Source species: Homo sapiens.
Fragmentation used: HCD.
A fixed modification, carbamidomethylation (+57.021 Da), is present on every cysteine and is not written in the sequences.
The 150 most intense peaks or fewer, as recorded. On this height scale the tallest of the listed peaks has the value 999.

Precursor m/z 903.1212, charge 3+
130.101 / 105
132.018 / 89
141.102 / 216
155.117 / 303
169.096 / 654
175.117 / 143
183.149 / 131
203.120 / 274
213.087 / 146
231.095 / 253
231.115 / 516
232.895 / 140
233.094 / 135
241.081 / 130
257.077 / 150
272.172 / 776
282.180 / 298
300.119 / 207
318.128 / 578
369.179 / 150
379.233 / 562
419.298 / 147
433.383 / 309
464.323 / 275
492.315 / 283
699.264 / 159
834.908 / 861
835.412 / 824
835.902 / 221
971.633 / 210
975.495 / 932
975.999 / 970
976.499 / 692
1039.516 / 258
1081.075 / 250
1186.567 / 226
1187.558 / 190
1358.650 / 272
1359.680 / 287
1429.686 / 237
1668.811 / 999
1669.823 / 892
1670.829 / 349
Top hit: VMTESPLPALPAAAATFLMEQHEPR - fairly high, 90%
Mods: none
Theoretical neutral mass: 2706.3509 Da
Precursor error: -3.4 ppm
Share of listed intensity explained: 78%
Assignments:
internal PA-CO: 141.102
internal PA: 169.096
y1: 175.117
a2: 203.120
internal TE-H2O: 213.087
internal TE: 231.095
b2: 231.115
internal MT: 233.094
y2: 272.172
internal LPA: 282.180
internal TES-H2O: 300.119
internal TES: 318.128
internal PLPA: 379.233
internal PLPAL: 492.315
y15^2: 834.908
y15^2 iso1: 835.412
y18^2: 975.495
y18^2 iso1: 975.999
y18^2 iso2: 976.499
y9: 1186.567
y11: 1358.650
y12: 1429.686
y15: 1668.811
y15 iso1: 1669.823
y15 iso2: 1670.829